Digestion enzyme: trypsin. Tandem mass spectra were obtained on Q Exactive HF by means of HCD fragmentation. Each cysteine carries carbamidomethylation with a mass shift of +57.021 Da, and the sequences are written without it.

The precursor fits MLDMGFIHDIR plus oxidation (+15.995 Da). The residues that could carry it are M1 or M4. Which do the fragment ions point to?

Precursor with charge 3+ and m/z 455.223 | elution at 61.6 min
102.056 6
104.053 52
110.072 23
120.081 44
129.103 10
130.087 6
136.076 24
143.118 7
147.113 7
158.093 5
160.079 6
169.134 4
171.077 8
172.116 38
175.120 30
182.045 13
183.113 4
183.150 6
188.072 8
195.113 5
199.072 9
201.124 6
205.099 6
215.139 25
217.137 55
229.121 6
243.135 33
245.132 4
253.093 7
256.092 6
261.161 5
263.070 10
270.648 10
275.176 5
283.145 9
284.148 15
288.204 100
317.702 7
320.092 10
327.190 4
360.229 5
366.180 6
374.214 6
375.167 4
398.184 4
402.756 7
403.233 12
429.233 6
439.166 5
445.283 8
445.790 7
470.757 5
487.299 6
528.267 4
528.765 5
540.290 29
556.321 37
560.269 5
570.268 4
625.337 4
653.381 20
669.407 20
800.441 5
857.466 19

Modification at M4 explains b2 at 245.132 and y9(2+) at 560.269; modification at M1 does not. It sits on M4: MLDM(ox)GFIHDIR.

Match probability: 98%
Marked peaks: {"175.120": "y1", "288.204": "y2", "403.233": "y3", "540.290": "y4", "270.648": "y4(2+)", "653.381": "y5", "327.190": "y5(2+)", "800.441": "y6", "857.466": "y7", "429.233": "y7(2+)", "560.269": "y9(2+)", "245.132": "b2", "158.093": "y1-NH3", "528.267": "y9-CH4SO(2+)", "217.137": "a2", "201.124": "internal LD-CO", "205.099": "internal GF", "229.121": "internal LD", "253.093": "internal HD", "261.161": "internal FI", "263.070": "internal DM(ox)", "320.092": "internal DM(ox)G", "366.180": "internal IHD", "104.053": "Imm-M", "110.072": "Imm-H", "120.081": "Imm-F", "528.765": "y9-CH4SO(2+) 13C"}